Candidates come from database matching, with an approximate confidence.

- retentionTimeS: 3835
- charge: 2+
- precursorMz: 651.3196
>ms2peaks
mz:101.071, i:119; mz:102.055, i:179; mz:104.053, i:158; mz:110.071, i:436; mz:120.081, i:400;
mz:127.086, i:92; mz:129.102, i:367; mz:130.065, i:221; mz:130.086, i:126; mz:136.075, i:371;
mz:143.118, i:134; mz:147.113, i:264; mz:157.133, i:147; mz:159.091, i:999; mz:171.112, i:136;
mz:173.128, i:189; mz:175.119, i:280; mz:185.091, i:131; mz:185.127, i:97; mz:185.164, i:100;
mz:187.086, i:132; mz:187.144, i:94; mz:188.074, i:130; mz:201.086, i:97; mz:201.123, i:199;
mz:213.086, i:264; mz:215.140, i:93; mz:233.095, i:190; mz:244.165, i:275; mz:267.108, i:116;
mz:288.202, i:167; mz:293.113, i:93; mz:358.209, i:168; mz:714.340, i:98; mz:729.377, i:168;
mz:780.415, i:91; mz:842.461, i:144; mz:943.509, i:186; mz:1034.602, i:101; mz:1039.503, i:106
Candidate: DGWTIEEINPK
ID confidence: confident, 99%
Could also be: none found
Modified residues: none
Formula: C58H88N14O20
Theoretical neutral mass: 1300.6299 Da
Precursor error: -4.1 ppm
Protein match: Uncharacterized protein (PANT1444_LOCUS4570, A0A7S0E7L3)
Position in protein: 236-246
Organism: Phaeocystis antarctica
Precursor neutral mass: 1300.625 Da
Marked peaks:
147.11  y1
244.17  y2
358.21  y3
729.38  y6
842.46  y7
943.51  y8
129.10  y1-H2O
130.09  y1-NH3
102.06  imm E
159.09  imm W

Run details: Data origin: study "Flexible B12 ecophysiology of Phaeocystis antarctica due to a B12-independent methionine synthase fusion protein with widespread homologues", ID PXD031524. Derived from Phaeocystis antarctica. Protease: trypsin. The peptides were measured on Q Exactive.